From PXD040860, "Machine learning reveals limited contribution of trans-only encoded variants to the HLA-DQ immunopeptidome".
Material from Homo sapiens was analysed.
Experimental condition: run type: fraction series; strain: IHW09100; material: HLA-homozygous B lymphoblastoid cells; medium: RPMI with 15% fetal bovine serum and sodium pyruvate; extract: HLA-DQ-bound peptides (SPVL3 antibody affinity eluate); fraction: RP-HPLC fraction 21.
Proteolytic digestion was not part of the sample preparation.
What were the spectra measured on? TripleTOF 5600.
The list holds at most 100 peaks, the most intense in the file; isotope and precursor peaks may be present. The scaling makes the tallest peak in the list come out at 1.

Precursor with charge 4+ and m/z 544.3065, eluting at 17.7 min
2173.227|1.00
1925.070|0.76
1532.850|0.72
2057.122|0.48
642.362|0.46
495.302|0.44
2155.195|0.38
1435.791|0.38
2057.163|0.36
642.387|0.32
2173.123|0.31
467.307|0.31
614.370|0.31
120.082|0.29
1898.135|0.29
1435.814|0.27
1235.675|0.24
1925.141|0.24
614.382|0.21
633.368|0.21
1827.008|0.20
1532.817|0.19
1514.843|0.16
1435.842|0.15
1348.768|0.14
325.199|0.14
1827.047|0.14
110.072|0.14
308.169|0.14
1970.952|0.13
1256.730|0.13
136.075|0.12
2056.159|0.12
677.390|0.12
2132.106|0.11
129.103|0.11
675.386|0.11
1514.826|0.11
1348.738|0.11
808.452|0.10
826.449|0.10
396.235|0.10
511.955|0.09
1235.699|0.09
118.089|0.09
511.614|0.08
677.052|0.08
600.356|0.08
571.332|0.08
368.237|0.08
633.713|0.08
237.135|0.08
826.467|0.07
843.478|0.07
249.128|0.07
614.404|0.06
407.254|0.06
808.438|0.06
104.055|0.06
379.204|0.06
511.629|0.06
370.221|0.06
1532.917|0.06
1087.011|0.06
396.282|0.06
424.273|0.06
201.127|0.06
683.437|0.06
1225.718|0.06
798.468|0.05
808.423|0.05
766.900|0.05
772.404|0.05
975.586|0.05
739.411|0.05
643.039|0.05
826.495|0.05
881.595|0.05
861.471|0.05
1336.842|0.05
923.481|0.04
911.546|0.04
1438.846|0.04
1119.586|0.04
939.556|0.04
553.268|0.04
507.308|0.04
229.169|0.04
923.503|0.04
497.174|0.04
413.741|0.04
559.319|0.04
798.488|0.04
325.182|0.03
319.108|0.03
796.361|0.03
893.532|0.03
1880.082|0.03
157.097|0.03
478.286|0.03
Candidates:
1. APRAVFPSIVGRPRHQGVMV (confidence 0.99)
Modifications: none | Molecular formula: C97H160N32O23S | Mass error: -3.9 ppm | Explained intensity: 42% | Backbone bonds with an ion: 12 of 19 | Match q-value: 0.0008
Marked peaks: immonium M = 104.055; immonium H = 110.072; y1 = 118.089; immonium F = 120.082; y2 = 249.128; b3-NH3 = 308.169; b3 = 325.199; a4 = 368.237; b7++ = 370.221; b4-NH3 = 379.204; b4 = 396.235; b8++ = 413.741; a5 = 467.307; b5-NH3 = 478.286; b5 = 495.302; y14+++ = 511.614; y14+++ iso1 = 511.955; internal-PRAVF = 571.332; a6 = 614.370; b6 = 642.362; b7 = 739.411; y14++ = 766.900; a8 = 798.468; b8-H2O = 808.452; b8 = 826.449; a9 = 911.546; y8 = 923.481; b9 = 939.556; y10-NH3 = 1119.586; y11 = 1235.675; b13 = 1348.768; y13 = 1435.791; y14-H2O = 1514.843; y14 = 1532.850; b17 = 1827.008; b19 = 2057.122